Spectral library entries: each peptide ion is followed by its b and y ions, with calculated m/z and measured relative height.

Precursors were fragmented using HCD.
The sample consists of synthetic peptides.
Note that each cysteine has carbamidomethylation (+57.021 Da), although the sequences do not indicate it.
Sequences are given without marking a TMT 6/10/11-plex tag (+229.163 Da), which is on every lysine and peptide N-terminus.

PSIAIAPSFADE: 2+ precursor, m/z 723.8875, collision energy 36
> 1184.688 = 20 b10
> 1113.651 = 20 b9
> 966.582 = 100 b8
> 879.550 = 10 b7
> 782.497 = 999 b6
> 736.315 = 40 y7
> 711.460 = 939 b5
> 665.278 = 160 y6
> 598.376 = 799 b4
> 568.225 = 10 y5
> 527.339 = 220 b3
> 481.193 = 40 y4
> 414.255 = 80 b2
> 263.087 = 240 y2
> 148.060 = 160 y1

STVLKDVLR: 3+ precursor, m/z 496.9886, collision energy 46
> 1102.687 = 40 b6
> 1071.709 = 10 y7
> 972.640 = 30 y6
> 859.556 = 20 y5
> 630.402 = 270 b4
> 601.381 = 40 b7^2
> 586.882 = 50 y8^2
> 551.847 = 859 b6^2
> 536.358 = 30 y7^2
> 517.318 = 420 b3
> 502.298 = 100 y4
> 494.334 = 120 b5^2
> 486.824 = 20 y6^2
> 430.282 = 20 y5^2
> 418.250 = 390 b2
> 387.271 = 659 y3
> 317.202 = 150 b1
> 288.203 = 110 y2
> 175.119 = 999 y1

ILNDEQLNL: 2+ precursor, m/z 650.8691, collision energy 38
> 1169.636 = 10 b8
> 1055.593 = 80 b7
> 942.509 = 779 b6
> 814.451 = 739 b5
> 685.408 = 999 b4
> 570.381 = 370 b3
> 456.338 = 340 b2
> 343.254 = 420 b1
> 246.145 = 190 y2
> 132.102 = 40 y1

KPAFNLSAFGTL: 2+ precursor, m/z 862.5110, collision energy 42
> 1216.745 = 62 b7
> 1129.713 = 42 b6
> 1016.629 = 208 b5
> 902.586 = 83 b4
> 755.518 = 104 b3
> 746.440 = 21 b10^2
> 717.929 = 21 b9^2
> 684.481 = 21 b2
> 644.395 = 187 b8^2
> 608.876 = 999 b7^2
> 587.428 = 895 b1
> 565.360 = 853 b6^2
> 290.171 = 21 y3
> 233.150 = 187 y2
> 132.102 = 83 y1

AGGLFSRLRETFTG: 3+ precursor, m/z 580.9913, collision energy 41
> 823.431 = 190 y7
> 762.435 = 100 b6
> 720.883 = 60 y13^2
> 710.347 = 240 y6
> 675.403 = 210 b5
> 607.320 = 10 y10^2
> 533.786 = 20 y9^2
> 528.334 = 649 b4
> 516.314 = 30 b8^2
> 490.270 = 30 y8^2
> 459.772 = 160 b7^2
> 415.250 = 420 b3
> 358.229 = 60 b2
> 301.207 = 130 b1
> 120.081 = 999 imm(F)

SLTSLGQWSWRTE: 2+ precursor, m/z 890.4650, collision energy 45
> 1249.596 = 40 y10
> 1162.564 = 40 y9
> 1049.480 = 60 y8
> 916.530 = 270 b7
> 864.400 = 60 y6
> 788.472 = 330 b6
> 731.450 = 260 b5
> 678.321 = 90 y5
> 618.366 = 629 b4
> 591.289 = 120 y4
> 531.334 = 440 b3
> 430.286 = 420 b2
> 405.209 = 130 y3
> 317.202 = 999 b1
> 249.108 = 100 y2
> 148.060 = 70 y1

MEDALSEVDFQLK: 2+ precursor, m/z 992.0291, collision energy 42
> 1494.698 = 10 b11
> 1366.640 = 20 b10
> 1307.741 = 10 y9
> 1219.571 = 140 b9
> 1194.657 = 30 y8
> 1107.625 = 20 y7
> 1104.544 = 40 b8
> 1005.476 = 150 b7
> 879.514 = 60 y5
> 876.433 = 130 b6
> 789.401 = 230 b5
> 764.487 = 180 y4
> 676.317 = 420 b4
> 617.418 = 100 y3
> 605.280 = 999 b3
> 490.253 = 220 b2
> 489.360 = 250 y2
> 376.276 = 500 y1
> 361.211 = 270 b1

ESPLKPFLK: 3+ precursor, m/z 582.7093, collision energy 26
> 1013.640 = 30 b5
> 733.481 = 500 y4
> 694.458 = 230 y8^2
> 685.926 = 110 b8^2
> 656.382 = 40 b4
> 650.941 = 170 y7^2
> 636.428 = 20 y3
> 629.384 = 90 b7^2
> 545.873 = 60 y5^2
> 507.323 = 999 b5^2
> 489.360 = 50 y2
> 446.245 = 80 b2
> 376.276 = 70 y1
> 367.244 = 20 y4^2
> 359.213 = 120 b1

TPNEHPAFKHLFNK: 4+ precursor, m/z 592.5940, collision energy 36
> 887.530 = 120 y5
> 809.449 = 200 b10^2
> 808.415 = 300 b5
> 780.477 = 999 y9^2
> 750.471 = 200 y4
> 740.919 = 40 b9^2
> 731.950 = 180 y8^2
> 696.432 = 160 y7^2
> 679.719 = 60 y13^3
> 671.356 = 799 b4
> 637.387 = 460 y3
> 622.898 = 80 y6^2
> 577.663 = 80 b11^3
> 566.340 = 40 y10^3
> 542.314 = 220 b3
> 539.968 = 120 b10^3
> 520.654 = 420 y9^3
> 494.282 = 80 b9^3
> 490.319 = 160 y2
> 488.756 = 60 b7^2
> 453.238 = 40 b6^2
> 444.269 = 40 y5^2
> 404.711 = 260 b5^2
> 376.276 = 180 y1
> 331.218 = 200 b1